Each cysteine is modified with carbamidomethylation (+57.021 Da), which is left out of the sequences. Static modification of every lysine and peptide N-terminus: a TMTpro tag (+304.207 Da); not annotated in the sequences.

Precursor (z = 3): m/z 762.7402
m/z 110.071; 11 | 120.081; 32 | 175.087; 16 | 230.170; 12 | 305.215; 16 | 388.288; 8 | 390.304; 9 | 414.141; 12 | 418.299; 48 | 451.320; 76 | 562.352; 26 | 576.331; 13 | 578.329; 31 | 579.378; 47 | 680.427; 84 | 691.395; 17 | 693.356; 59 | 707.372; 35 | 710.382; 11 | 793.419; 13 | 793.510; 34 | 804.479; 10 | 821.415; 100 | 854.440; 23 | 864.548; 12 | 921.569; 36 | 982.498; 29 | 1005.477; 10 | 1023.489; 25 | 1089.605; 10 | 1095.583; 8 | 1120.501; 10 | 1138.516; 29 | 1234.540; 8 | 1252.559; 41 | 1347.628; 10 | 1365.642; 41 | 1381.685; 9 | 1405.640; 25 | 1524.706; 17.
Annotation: 451.320 y1, 579.378 y2, 680.427 y3, 793.510 y4, 864.548 y5, 921.569 y6, 418.299 b1, 578.329 b2, 693.356 b3, 821.415 b4, 1023.489 b5, 1138.516 b6, 1252.559 b7, 1365.642 b8, 562.352 y2-NH3, 1005.477 b5-H2O, 1120.501 b6-H2O, 1234.540 b7-H2O, 1347.628 b8-H2O, 1405.640 b9-NH3, 390.304 a1, 793.419 a4, 305.215 cleaved tag
Best hit: ICDQW[Oxidation]DNLGALTQK
Confidence in the match: fairly confident, 90%
PTMs: oxidation on W5 | Molecular formula: C87[13C]14H162N22[15N]4O31S | Calculated monoisotopic mass: 2285.1971 Da | Error: +0.7 ppm | Matched intensity: 74% | Bonds covered: 13 of 13 | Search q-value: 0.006 | Protein's organism: Rattus norvegicus | Precursor neutral mass: 2285.199 Da | Stretches of unproven order: none

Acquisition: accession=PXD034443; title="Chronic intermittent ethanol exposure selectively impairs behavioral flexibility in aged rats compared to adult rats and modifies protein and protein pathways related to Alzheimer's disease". The sample was taken from Rattus norvegicus. The digest was prepared with trypsin. Data were collected on Q Exactive HF.